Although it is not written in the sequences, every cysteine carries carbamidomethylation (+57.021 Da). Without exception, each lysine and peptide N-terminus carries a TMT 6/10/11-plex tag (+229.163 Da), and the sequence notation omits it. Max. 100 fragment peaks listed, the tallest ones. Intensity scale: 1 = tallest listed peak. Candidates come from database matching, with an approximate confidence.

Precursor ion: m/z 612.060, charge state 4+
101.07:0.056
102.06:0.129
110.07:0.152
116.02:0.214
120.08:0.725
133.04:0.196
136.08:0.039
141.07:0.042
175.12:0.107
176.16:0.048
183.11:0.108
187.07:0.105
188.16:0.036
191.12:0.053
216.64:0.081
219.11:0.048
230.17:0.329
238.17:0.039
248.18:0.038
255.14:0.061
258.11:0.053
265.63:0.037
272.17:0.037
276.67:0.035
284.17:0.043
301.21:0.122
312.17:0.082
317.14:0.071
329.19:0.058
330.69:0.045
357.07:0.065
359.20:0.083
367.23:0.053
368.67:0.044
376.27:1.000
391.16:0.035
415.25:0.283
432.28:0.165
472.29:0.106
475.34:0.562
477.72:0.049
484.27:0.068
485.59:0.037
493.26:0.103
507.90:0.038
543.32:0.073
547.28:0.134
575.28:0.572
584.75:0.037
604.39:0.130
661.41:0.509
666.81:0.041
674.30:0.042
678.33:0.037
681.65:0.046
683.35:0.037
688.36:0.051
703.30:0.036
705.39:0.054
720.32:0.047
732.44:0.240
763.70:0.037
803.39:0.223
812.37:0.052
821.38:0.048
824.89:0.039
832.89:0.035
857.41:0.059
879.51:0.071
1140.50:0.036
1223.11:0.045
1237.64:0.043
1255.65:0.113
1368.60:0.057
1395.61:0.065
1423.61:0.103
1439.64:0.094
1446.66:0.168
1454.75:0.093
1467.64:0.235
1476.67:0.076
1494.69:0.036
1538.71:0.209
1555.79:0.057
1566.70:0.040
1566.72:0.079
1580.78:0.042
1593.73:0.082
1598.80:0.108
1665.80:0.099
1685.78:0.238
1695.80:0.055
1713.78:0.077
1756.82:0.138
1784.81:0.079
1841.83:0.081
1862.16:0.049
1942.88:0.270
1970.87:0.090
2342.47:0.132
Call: none found

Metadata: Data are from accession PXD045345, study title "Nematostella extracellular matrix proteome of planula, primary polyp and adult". Taxonomy: Nematostella vectensis. The sample: material: decellularized mesoglea (extracellular matrix). Protease for the digest: trypsin. Recorded on Q Exactive.